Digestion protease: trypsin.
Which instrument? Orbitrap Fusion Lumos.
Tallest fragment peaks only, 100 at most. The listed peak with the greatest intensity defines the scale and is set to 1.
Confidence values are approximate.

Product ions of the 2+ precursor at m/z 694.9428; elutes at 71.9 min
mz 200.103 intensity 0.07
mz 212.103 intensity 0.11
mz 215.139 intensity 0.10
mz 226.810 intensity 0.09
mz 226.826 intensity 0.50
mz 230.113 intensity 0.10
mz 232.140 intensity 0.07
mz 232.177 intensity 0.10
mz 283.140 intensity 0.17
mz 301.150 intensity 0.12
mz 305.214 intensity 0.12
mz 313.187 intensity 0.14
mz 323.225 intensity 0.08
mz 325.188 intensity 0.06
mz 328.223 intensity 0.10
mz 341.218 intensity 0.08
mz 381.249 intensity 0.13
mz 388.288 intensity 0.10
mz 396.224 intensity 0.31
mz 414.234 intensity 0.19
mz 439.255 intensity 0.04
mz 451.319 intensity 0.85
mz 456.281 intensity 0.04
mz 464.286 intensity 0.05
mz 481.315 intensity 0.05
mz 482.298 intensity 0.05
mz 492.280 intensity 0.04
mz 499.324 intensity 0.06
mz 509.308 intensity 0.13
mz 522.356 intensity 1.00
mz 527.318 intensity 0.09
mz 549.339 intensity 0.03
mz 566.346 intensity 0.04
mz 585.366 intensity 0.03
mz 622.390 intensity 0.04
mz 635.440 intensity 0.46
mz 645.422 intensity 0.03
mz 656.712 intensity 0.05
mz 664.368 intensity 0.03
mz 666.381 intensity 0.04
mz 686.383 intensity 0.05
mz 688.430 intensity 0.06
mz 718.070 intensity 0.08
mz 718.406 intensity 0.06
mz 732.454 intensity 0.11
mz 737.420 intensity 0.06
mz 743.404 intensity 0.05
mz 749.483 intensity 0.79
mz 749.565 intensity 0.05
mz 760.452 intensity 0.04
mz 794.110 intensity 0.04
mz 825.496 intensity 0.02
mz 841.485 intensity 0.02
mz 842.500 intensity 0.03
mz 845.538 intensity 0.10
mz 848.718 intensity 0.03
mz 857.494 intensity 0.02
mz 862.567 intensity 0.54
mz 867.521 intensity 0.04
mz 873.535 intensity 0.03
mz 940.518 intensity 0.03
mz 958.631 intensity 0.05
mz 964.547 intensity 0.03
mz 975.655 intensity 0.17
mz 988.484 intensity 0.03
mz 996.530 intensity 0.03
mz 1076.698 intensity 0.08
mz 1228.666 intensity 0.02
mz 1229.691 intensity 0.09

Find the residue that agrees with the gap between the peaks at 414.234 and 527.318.
The observed gap, 113.084, agrees with the residue mass of leucine or isoleucine (L/I), 113.084.

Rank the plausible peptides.
IAQTLLNLAK(tmtpro) (confident, 99%)

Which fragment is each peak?
200.103  int. AQ
212.103  int. QT-H2O
215.139  int. TL
230.113  int. QT
283.140  int. AQT-H2O
301.150  int. AQT
305.214  whole tag
313.187  b3
328.223  int. TLL
341.218  int. LLN
396.224  b4-H2O
414.234  b4
451.319  y1
456.281  int. QTLL
499.324  a5
509.308  b5-H2O
522.356  y2
527.318  b5
622.390  b6-H2O
635.440  y3
732.454  y4-NH3
737.420  b7-NH3
749.483  y4
845.538  y5-NH3
862.567  y5
867.521  b8
958.631  y6-NH3
975.655  y6
1076.698  y7

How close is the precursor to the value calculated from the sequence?
Using the theoretical m/z of 694.9434, one obtains an error of -0.9 ppm.

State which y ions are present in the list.
y1, y2, y3, y4, y5, y6 and y7.

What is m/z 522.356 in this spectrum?
At m/z 522.356: y2, corresponding to the last 2 residues (AK), charge 1+.

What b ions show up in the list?
b3, b4, b5 and b8.